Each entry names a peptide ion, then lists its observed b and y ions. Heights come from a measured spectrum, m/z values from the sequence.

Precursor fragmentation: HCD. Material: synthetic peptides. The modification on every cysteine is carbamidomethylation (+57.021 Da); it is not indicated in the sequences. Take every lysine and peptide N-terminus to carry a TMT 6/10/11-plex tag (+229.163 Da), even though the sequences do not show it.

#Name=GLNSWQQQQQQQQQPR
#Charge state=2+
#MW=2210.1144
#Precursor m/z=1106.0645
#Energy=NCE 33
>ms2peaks
m/z 272.172, intensità 999 y2
m/z 287.192, intensità 340 b1
m/z 400.230, intensità 280 y3
m/z 400.276, intensità 599 b2
m/z 514.319, intensità 749 b3
m/z 528.289, intensità 350 y4
m/z 601.351, intensità 559 b4
m/z 656.347, intensità 410 y5
m/z 784.406, intensità 210 y6
m/z 787.430, intensità 689 b5
m/z 912.465, intensità 430 y7
m/z 915.489, intensità 749 b6
m/z 1040.523, intensità 480 y8
m/z 1043.547, intensità 649 b7
m/z 1168.582, intensità 500 y9
m/z 1171.606, intensità 470 b8
m/z 1296.640, intensità 410 y10
m/z 1299.664, intensità 420 b9
m/z 1424.699, intensità 280 y11

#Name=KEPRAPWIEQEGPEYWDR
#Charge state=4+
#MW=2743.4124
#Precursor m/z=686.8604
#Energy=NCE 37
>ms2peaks
m/z 175.119, intensità 929 y1
m/z 290.146, intensità 190 y2
m/z 294.218, intensità 40 b1^2+
m/z 323.880, intensità 80 b4^3+
m/z 347.559, intensità 30 b5^3+
m/z 358.739, intensità 280 b2^2+
m/z 379.910, intensità 110 b6^3+
m/z 433.196, intensità 280 y6^2+
m/z 441.936, intensità 539 b7^3+
m/z 461.706, intensità 40 y7^2+
m/z 476.225, intensità 370 y3
m/z 479.631, intensità 410 b8^3+
m/z 485.316, intensità 130 b4^2+
m/z 520.834, intensità 60 b5^2+
m/z 522.645, intensità 999 b9^3+
m/z 565.331, intensità 420 b10^3+
m/z 569.361, intensità 90 b6^2+
m/z 587.428, intensità 60 b1
m/z 608.345, intensità 170 b11^3+
m/z 627.353, intensità 120 b12^3+
m/z 639.289, intensità 559 y4
m/z 662.401, intensità 789 b7^2+
m/z 702.718, intensità 20 b14^3+
m/z 716.471, intensità 180 b2
m/z 718.943, intensità 320 b8^2+
m/z 768.331, intensità 210 y5
m/z 783.464, intensità 569 b9^2+
m/z 847.493, intensità 170 b10^2+
m/z 857.441, intensità 20 b17^3+
m/z 865.384, intensità 310 y6
m/z 912.014, intensità 100 b11^2+
m/z 922.405, intensità 460 y7
m/z 940.525, intensità 110 b12^2+
m/z 1014.982, intensità 20 y16^2+
m/z 1051.448, intensità 170 y8
m/z 1053.573, intensità 20 b14^2+
m/z 1179.506, intensità 50 y9
m/z 1308.549, intensità 20 y10

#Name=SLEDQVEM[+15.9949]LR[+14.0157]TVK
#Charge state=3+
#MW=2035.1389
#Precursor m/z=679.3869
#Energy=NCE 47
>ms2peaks
m/z 317.202, intensità 599 b1
m/z 373.758, intensità 50 y4^2+
m/z 376.276, intensità 839 y1
m/z 430.286, intensità 509 b2
m/z 475.344, intensità 460 y2
m/z 559.329, intensità 480 b3
m/z 576.392, intensità 539 y3
m/z 674.356, intensità 999 b4
m/z 802.414, intensità 689 b5
m/z 901.483, intensità 200 b6
m/z 1030.525, intensità 140 b7
m/z 1660.878, intensità 40 b12

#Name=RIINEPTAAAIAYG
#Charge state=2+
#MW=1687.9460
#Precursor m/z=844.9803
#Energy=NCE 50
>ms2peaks
m/z 239.103, intensità 206 y2
m/z 310.140, intensità 44 y3
m/z 386.271, intensità 529 b1
m/z 499.355, intensità 103 b2
m/z 527.316, intensità 999 b7^2+
m/z 562.835, intensità 441 b8^2+
m/z 598.353, intensità 73 b9^2+
m/z 612.439, intensità 103 b3
m/z 726.482, intensità 279 b4
m/z 855.525, intensità 426 b5
m/z 952.578, intensità 15 b6
m/z 1053.625, intensità 88 b7
m/z 1124.662, intensità 59 b8
m/z 1195.700, intensità 44 b9

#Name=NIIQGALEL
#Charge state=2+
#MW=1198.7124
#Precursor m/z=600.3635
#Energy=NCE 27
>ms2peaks
m/z 132.102, intensità 50 y1
m/z 261.145, intensità 120 y2
m/z 374.229, intensità 70 y3
m/z 457.297, intensità 70 b2
m/z 502.287, intensità 10 y5
m/z 570.381, intensità 250 b3
m/z 630.346, intensità 20 y6
m/z 698.440, intensità 210 b4
m/z 755.461, intensità 260 b5
m/z 826.498, intensità 999 b6
m/z 939.582, intensità 430 b7
m/z 1068.625, intensità 70 b8

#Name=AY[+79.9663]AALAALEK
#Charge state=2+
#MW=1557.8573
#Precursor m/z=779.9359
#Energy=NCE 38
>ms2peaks
m/z 301.207, intensità 519 b1
m/z 376.276, intensità 999 y1
m/z 505.318, intensità 490 y2
m/z 544.237, intensità 390 b2
m/z 615.274, intensità 400 b3
m/z 618.402, intensità 430 y3
m/z 686.311, intensità 689 b4
m/z 689.440, intensità 559 y4
m/z 760.477, intensità 609 y5
m/z 799.395, intensità 709 b5
m/z 870.432, intensità 609 b6
m/z 873.561, intensità 270 y6
m/z 941.469, intensità 490 b7
m/z 944.598, intensità 200 y7
m/z 1015.635, intensità 140 y8
m/z 1054.554, intensità 180 b8
m/z 1183.596, intensità 180 b9
m/z 1258.665, intensità 90 y9

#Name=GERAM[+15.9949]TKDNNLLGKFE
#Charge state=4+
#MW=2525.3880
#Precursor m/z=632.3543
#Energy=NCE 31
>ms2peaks
m/z 295.129, intensità 45 y2
m/z 411.750, intensità 91 y5^2+
m/z 455.252, intensità 999 b8^3+
m/z 493.266, intensità 45 b9^3+
m/z 531.280, intensità 227 b10^3+
m/z 568.975, intensità 590 b11^3+
m/z 606.670, intensità 636 b12^3+
m/z 625.677, intensità 45 b13^3+
m/z 652.387, intensità 45 y3
m/z 709.408, intensità 409 y4
m/z 822.492, intensità 182 y5
m/z 1163.662, intensità 91 y8

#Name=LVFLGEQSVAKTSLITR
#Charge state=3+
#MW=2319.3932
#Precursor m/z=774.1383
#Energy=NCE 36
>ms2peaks
m/z 175.119, intensità 575 y1
m/z 276.167, intensità 91 y2
m/z 343.254, intensità 999 b1
m/z 389.251, intensità 91 y3
m/z 442.323, intensità 575 b2
m/z 502.335, intensità 61 y4
m/z 524.340, intensità 61 y7^2+
m/z 559.858, intensità 151 y8^2+
m/z 589.391, intensità 545 b3
m/z 609.393, intensità 121 y9^2+
m/z 652.909, intensità 151 y10^2+
m/z 690.414, intensità 212 y6
m/z 716.938, intensità 363 y11^2+
m/z 759.497, intensità 515 b5
m/z 781.459, intensità 61 y12^2+
m/z 809.970, intensità 484 y13^2+
m/z 816.000, intensità 212 b11^2+
m/z 866.524, intensità 424 b12^2+
m/z 888.539, intensità 394 b6
m/z 910.040, intensità 182 b13^2+
m/z 940.046, intensità 636 y15^2+
m/z 966.582, intensità 212 b14^2+
m/z 989.580, intensità 878 y16^2+
m/z 1016.598, intensità 182 b7
m/z 1023.124, intensità 151 b15^2+
m/z 1047.672, intensità 151 y7
m/z 1073.648, intensità 394 b16^2+
m/z 1103.630, intensità 151 b8
m/z 1118.709, intensità 333 y8
m/z 1304.810, intensità 121 y10
m/z 1618.932, intensità 91 y13

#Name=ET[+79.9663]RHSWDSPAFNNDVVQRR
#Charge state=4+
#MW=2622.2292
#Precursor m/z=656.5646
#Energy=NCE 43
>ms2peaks
m/z 175.119, intensità 999 y1
m/z 279.677, intensità 60 y4^2+
m/z 329.211, intensità 639 y5^2+
m/z 331.220, intensità 190 y2
m/z 359.213, intensità 190 b1
m/z 386.725, intensità 50 y6^2+
m/z 459.279, intensità 180 y3
m/z 500.768, intensità 30 y8^2+
m/z 558.347, intensità 120 y4
m/z 574.302, intensità 70 y9^2+
m/z 609.821, intensità 50 y10^2+
m/z 658.347, intensità 150 y11^2+
m/z 701.863, intensità 340 y12^2+
m/z 759.376, intensità 60 y13^2+
m/z 852.416, intensità 70 y14^2+
m/z 895.932, intensità 30 y15^2+

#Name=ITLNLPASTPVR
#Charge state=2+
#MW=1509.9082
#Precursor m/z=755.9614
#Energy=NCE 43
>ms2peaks
m/z 175.119, intensità 879 y1
m/z 343.254, intensità 799 b1
m/z 371.240, intensità 370 y3
m/z 444.302, intensità 619 b2
m/z 472.288, intensità 110 y4
m/z 557.386, intensità 320 b3
m/z 630.357, intensità 40 y6
m/z 671.429, intensità 999 b4
m/z 727.410, intensità 340 y7
m/z 784.513, intensità 410 b5
m/z 840.494, intensità 80 y8
m/z 952.603, intensità 30 b7
m/z 954.537, intensità 120 y9
m/z 1067.621, intensità 80 y10
m/z 1168.668, intensità 90 y11
m/z 1336.804, intensità 70 b11

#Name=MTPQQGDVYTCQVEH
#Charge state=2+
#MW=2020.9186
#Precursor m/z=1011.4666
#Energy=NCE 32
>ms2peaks
m/z 156.077, intensità 999 y1
m/z 285.119, intensità 410 y2
m/z 361.211, intensità 320 b1
m/z 384.188, intensità 220 y3
m/z 462.258, intensità 629 b2
m/z 512.246, intensità 70 y4
m/z 672.277, intensità 150 y5
m/z 687.370, intensità 250 b4
m/z 773.325, intensità 150 y6
m/z 780.841, intensità 20 y13^2+
m/z 815.428, intensità 230 b5
m/z 872.450, intensità 80 b6
m/z 936.388, intensità 110 y7
m/z 987.477, intensità 679 b7
m/z 1035.456, intensità 70 y8
m/z 1086.545, intensità 539 b8
m/z 1207.505, intensità 40 y10
m/z 1249.608, intensità 360 b9
m/z 1350.656, intensità 180 b10
m/z 1510.687, intensità 80 b11
m/z 1560.675, intensità 70 y13
m/z 1638.745, intensità 90 b12
m/z 1737.814, intensità 80 b13
m/z 1866.856, intensità 60 b14

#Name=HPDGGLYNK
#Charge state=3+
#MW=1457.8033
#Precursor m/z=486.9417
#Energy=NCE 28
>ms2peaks
m/z 245.663, intensità 20 y2^2+
m/z 290.158, intensità 120 b3^2+
m/z 327.195, intensità 200 y3^2+
m/z 347.180, intensità 869 b5^2+
m/z 367.229, intensità 330 b1
m/z 376.276, intensità 380 y1
m/z 403.722, intensità 500 b6^2+
m/z 485.253, intensità 90 b7^2+
m/z 490.319, intensità 999 y2
m/z 542.275, intensità 60 b8^2+
m/z 546.798, intensità 100 y8^2+
m/z 579.309, intensità 50 b3
m/z 653.382, intensità 709 y3
m/z 693.352, intensità 450 b5
m/z 766.466, intensità 40 y4
m/z 806.436, intensità 430 b6
m/z 823.488, intensità 20 y5
m/z 880.509, intensità 50 y6
m/z 969.499, intensità 30 b7

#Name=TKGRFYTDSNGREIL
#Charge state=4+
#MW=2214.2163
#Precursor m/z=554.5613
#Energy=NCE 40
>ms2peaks
m/z 132.102, intensità 354 y1
m/z 245.186, intensità 104 y2
m/z 301.204, intensità 270 b4^3+
m/z 331.218, intensità 62 b1
m/z 344.742, intensità 166 b2^2+
m/z 350.227, intensità 83 b5^3+
m/z 373.252, intensità 166 b3^2+
m/z 438.264, intensità 104 b7^3+
m/z 451.303, intensità 62 b4^2+
m/z 476.606, intensità 999 b8^3+
m/z 543.631, intensità 125 b10^3+
m/z 562.639, intensità 458 b11^3+
m/z 587.351, intensità 395 y5
m/z 629.009, intensità 62 y14^3+
m/z 701.394, intensità 229 y6
m/z 714.406, intensità 125 b8^2+
m/z 788.426, intensità 978 y7
m/z 843.454, intensità 166 b11^2+
m/z 903.453, intensità 270 y8
m/z 1004.501, intensità 146 y9
m/z 1167.564, intensità 83 y10

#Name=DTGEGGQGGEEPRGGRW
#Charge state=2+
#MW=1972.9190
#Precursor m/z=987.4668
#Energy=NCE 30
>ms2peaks
m/z 345.197, intensità 70 b1
m/z 418.220, intensità 10 y3
m/z 446.245, intensità 20 b2
m/z 475.241, intensità 50 y4
m/z 632.309, intensità 80 b4
m/z 671.816, intensità 50 y13^2+
m/z 689.330, intensità 10 b5
m/z 728.395, intensità 250 y6
m/z 764.848, intensità 20 y15^2+
m/z 807.371, intensità 10 b15^2+
m/z 815.372, intensità 999 y16^2+
m/z 857.438, intensità 50 y7
m/z 874.410, intensità 20 b7
m/z 885.422, intensità 430 b16^2+
m/z 931.432, intensità 10 b8
m/z 988.453, intensità 130 b9
m/z 1117.496, intensità 70 b10
m/z 1246.538, intensità 200 b11
m/z 1342.625, intensità 50 y13
m/z 1499.692, intensità 20 b13
m/z 1629.736, intensità 20 y16